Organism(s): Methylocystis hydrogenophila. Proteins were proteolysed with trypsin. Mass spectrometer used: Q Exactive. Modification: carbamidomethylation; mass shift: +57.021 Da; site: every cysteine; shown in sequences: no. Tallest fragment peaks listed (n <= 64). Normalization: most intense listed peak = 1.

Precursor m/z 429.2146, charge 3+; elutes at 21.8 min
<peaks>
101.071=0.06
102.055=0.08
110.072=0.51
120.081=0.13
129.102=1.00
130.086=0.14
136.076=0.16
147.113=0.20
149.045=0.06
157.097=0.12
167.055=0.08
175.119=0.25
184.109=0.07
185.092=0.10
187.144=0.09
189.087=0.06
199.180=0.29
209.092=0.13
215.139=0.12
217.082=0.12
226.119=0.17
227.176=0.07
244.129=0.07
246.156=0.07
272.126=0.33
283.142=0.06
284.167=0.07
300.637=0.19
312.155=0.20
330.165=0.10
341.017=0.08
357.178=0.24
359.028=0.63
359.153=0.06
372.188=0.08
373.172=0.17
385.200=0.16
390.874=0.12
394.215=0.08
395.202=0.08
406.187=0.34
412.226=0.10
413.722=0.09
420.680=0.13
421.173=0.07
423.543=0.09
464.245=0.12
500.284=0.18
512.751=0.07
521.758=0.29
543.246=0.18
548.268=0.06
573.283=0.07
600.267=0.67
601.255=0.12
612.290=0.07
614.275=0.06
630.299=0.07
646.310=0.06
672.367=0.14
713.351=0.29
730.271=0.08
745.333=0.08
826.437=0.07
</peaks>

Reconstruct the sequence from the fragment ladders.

Precursor m/z 429.2146, charge 3+, neutral mass 1284.622 Da.

y ions in order from the C-terminus, measured from water plus a proton (19.018):
y1 175.119: +156.101 = R
y2 246.156: +71.037 = A
y3 406.187: +160.031 = C(+57.02)
y4 543.246: +137.059 = H
y5 600.267: +57.021 = G
y6 713.351: +113.084 = L/I
y7 826.437: +113.086 = L/I
What is left from the last y ion to MH+: 459.19 = a gap of unknown composition

Take a proton (1.007) as the start and read the b series from the N-terminus:
b2 244.129: +243.122 = a gap, perhaps D + K, or R + S
b3 359.153: +115.024 = D
b5 573.283: +214.130 = a gap, perhaps L/I + T

Joining the ladders at b 359.153 and y 826.437: 101.05 = T

Together the steps give {243.122}DTLLGHCAR, with each open stretch written as its mass. L is written for L/I.

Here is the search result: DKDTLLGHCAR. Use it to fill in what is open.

243.122: DK, 243.122 by calculation
The whole peptide comes to 1284.624 Da, against 1284.622 measured.

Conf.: near certain, 99%
Ion assignments: 110.072 [imm H], 175.119 [y1], 187.144 [internal TL-CO], 189.087 [internal DT-CO], 199.180 [internal LL-CO], 215.139 [internal TL], 217.082 [internal DT], 226.119 [b2-H2O], 227.176 [internal LL], 244.129 [b2], 246.156 [y2], 272.126 [y4++], 300.637 [y5++], 312.155 [internal DTL-H2O], 330.165 [internal DTL], 357.178 [y6++], 359.153 [b3], 390.874 [y10+++], 406.187 [y3], 413.722 [y7++], 423.543 [p-NH3+++], 464.245 [y8++], 512.751 [y9-H2O++], 521.758 [y9++], 543.246 [y4], 573.283 [b5], 600.267 [y5], 713.351 [y6], 826.437 [y7]